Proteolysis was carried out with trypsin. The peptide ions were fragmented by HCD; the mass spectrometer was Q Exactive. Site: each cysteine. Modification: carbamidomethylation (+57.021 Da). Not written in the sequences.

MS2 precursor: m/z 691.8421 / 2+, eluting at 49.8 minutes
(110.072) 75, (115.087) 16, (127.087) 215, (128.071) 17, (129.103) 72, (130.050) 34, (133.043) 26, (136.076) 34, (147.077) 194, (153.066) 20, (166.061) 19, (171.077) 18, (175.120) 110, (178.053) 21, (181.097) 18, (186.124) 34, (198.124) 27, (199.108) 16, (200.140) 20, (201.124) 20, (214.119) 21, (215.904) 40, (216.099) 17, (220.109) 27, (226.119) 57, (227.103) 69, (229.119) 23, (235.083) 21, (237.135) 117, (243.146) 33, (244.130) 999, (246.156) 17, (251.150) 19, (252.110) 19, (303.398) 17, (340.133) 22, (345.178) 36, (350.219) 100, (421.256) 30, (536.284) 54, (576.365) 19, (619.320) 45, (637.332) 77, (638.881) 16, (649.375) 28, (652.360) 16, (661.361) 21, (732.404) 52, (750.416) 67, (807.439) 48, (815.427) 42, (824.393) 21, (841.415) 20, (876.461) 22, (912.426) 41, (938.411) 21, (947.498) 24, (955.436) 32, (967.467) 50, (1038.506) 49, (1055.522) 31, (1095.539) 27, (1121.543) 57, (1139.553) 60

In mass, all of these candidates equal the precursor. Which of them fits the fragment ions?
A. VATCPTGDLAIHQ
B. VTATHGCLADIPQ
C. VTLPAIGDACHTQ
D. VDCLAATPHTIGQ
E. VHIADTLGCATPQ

VHIADTLGCATPQ, listed as E. Count of matched b and y ions: 1 for A, 4 for B, 2 for C, 1 for D and 13 for E.

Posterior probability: 99%
Ion assignments: 110.072 (immonium H); 130.050 (y1-NH3); 133.043 (immonium C(cam)); 147.077 (y1); 181.097 (internal-TP-H2O); 199.108 (internal-TP); 226.119 (y2-H2O); 227.103 (y2-NH3); 237.135 (b2); 244.130 (y2); 251.150 (internal-HI); 345.178 (y3); 350.219 (b3); 421.256 (b4); 536.284 (b5); 619.320 (b6-H2O); 637.332 (b6); 732.404 (b7-H2O); 750.416 (b7); 807.439 (b8); 967.467 (b9); 1038.506 (b10); 1121.543 (b11-H2O); 1139.553 (b11)